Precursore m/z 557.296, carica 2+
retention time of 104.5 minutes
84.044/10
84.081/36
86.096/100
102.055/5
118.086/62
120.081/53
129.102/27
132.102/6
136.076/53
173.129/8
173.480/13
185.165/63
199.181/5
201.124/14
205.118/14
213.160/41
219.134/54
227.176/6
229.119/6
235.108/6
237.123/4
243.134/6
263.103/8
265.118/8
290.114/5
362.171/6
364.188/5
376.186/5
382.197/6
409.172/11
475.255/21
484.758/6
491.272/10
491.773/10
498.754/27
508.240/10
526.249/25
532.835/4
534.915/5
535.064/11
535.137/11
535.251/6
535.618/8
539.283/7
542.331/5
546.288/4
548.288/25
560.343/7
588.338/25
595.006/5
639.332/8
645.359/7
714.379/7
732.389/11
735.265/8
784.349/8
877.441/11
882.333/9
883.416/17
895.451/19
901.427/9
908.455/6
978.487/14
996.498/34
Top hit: LVFDIGSYTV
Estimated confidence: 0.99
Chemical formula: C53H80N10O16
Calculated mass: 1112.5754 Da
Species: Homo sapiens
Measured neutral mass: 1112.577 Da
Residues whose order the peaks leave open: L1-V2, F3-D4
Peak annotations: y1 = 118.086 | y2 = 219.134 | y3 = 382.197 | y5 = 526.249 | y6 = 639.332 | y8 = 901.427 | b2 = 213.160 | b4 = 475.255 | b5 = 588.338 | b6 = 645.359 | b7 = 732.389 | b8 = 895.451 | b9 = 996.498 | y2-H2O = 201.124 | y3-H2O = 364.188 | y5-H2O = 508.240 | y8-H2O = 883.416 | b7-H2O = 714.379 | b8-H2O = 877.441 | b9-H2O = 978.487 | a2 = 185.165 | a5 = 560.343 | parent-H2O++ = 548.288 | int(DI) = 229.119 | int(FD-CO) = 235.108 | int(YT-CO) = 237.123 | int(FD) = 263.103 | int(YT) = 265.118 | int(VFD) = 362.171 | int(FDI) = 376.186 | int(GSYT) = 409.172 | imm(L/I) = 86.096 | imm(F) = 120.081 | imm(Y) = 136.076

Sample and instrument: Species sampled: Homo sapiens. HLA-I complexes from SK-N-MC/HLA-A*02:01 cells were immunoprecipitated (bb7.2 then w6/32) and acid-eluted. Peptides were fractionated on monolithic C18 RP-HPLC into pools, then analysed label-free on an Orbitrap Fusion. Conditions of this sample: run type: fraction series; strain: SK-N-MC expressing HLA-A*02:01; material: cells; health: Ewing sarcoma; treatment: interferon gamma; dose: 100 IU/mL; time: 24 h; extract: HLA class I peptides (bb7.2 immunoprecipitation); fraction: 4. The analysis was done without digesting the sample with a protease. These are HCD spectra acquired on Orbitrap Fusion.